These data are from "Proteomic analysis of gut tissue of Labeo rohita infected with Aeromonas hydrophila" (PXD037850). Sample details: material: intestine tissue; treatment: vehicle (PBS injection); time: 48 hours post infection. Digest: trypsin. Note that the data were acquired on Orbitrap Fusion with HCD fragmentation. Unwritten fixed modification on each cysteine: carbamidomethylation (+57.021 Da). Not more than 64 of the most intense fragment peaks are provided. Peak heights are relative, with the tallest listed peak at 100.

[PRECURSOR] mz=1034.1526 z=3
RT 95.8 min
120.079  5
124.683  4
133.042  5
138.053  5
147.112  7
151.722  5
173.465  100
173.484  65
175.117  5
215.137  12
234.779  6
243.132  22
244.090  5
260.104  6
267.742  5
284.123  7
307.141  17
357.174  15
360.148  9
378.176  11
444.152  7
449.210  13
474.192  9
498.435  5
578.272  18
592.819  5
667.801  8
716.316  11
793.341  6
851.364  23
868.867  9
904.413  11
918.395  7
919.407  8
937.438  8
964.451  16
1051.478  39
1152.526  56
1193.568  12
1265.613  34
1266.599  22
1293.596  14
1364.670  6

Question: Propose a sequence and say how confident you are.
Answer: LENPFDPHTLEPADCVITSLCLEAACK, 99%

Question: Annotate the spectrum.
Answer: F immonium at 120.08 | C(cam) immonium at 133.04 | y1 at 147.11 | a2 at 215.14 | b2 at 243.13 | internal-EN at 244.09 | internal-CV at 260.10 | internal-PAD at 284.12 | y2 at 307.14 | b3 at 357.17 | y3 at 378.18 | internal-PADC at 444.15 | y4 at 449.21 | internal-NPFD at 474.19 | b6 at 716.32 | y7 at 851.36 | b15^2 at 868.87 | y16^2 at 904.41 | b16^2 at 918.40 | y8 at 964.45 | b9 at 1051.48 | y10 at 1152.53 | y11 at 1265.61 | b11 at 1293.60 | y12 at 1364.67

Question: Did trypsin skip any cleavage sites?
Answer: None present.

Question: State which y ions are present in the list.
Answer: y1, y2, y3, y4, y7, y8, y10, y11, y12 and y16.

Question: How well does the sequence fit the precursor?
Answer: The theoretical m/z is 1034.1523, which gives an error of +0.3 ppm.

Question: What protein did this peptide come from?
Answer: Zinc finger ZPR1 (ROHU_029909, A0A498LUF5), residues 145 to 171 (shared; other genes: 2).